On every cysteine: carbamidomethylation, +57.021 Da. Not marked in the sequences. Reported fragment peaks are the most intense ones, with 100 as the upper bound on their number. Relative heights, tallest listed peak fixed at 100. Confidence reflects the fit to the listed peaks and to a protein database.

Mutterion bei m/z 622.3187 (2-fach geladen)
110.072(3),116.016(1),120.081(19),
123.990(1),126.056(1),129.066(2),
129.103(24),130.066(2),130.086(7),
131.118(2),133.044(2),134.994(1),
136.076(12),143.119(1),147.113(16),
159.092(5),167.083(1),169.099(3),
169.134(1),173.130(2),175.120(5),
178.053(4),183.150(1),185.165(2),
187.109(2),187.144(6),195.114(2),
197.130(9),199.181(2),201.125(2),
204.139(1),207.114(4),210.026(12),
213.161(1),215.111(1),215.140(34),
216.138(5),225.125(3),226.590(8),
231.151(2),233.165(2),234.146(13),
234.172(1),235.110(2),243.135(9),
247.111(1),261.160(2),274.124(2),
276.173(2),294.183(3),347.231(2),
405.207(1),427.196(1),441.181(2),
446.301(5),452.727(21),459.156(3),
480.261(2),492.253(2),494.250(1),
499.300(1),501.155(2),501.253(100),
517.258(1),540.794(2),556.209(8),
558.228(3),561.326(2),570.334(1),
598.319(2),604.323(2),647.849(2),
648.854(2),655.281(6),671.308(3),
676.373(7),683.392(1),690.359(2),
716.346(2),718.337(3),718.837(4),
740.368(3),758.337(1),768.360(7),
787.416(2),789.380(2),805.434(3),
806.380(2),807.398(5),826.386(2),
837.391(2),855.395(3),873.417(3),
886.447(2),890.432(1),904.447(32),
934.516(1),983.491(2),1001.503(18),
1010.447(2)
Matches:
1) ELPPMDDVLSK	very high, 99%
Mods: none
Formula: C54H90N12O19S
Calculated mass: 1242.6166 Da
Error: +5.0 ppm
Matched intensity: 62%
Bond coverage: 8 of 10
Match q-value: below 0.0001
Interpreted peaks: {"147.11": "y1", "234.15": "y2", "347.23": "y3", "446.30": "y4", "561.33": "y5", "807.40": "y7", "904.45": "y8", "452.73": "y8++", "1001.50": "y9", "501.25": "y9++", "243.14": "b2", "129.10": "y1-H2O", "130.09": "y1-NH3", "216.14": "y2-H2O", "789.38": "y7-H2O", "983.49": "y9-H2O", "492.25": "y9-H2O++", "225.13": "b2-H2O", "215.14": "a2", "173.13": "int(LS-CO)", "185.17": "int(VL-CO)", "195.11": "int(PP)", "201.13": "int(LS)", "213.16": "int(VL)", "441.18": "int(PPMD)", "459.16": "int(PMDD)", "556.21": "int(PPMDD)", "558.23": "int(PMDDV)", "655.28": "int(PPMDDV)", "671.31": "int(PMDDVL)"}

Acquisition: Biological source: Arabidopsis thaliana. Sample details: strain: Col-0; genotype: wild type; treatment: 15N metabolic labelling. Protein cleavage by trypsin. Fragmentation was carried out by HCD, with Orbitrap Exploris 240 as the instrument.